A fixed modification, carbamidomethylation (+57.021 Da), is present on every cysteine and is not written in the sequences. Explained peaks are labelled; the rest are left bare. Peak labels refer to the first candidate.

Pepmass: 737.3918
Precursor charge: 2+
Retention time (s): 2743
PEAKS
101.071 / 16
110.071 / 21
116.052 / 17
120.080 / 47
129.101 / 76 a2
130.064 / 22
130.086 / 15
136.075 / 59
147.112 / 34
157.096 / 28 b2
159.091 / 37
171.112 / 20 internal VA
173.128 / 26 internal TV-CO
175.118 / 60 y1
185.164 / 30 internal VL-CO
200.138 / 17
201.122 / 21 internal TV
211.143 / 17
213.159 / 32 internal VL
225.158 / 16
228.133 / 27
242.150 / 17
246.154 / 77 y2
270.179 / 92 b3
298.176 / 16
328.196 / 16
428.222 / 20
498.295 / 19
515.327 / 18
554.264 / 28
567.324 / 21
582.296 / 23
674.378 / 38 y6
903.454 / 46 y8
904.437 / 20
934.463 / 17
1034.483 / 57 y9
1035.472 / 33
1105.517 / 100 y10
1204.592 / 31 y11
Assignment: GVLVAMNDTVLDAR
Estimated probability: 99%
Alternative assignments: none found
Calculated monoisotopic mass: 1472.7657 Da
Error: +2.3 ppm
Explained intensity: 55%
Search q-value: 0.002
Measured neutral mass: 1472.769 Da

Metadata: Protease used: trypsin. Spectrometer: Q Exactive HF-X.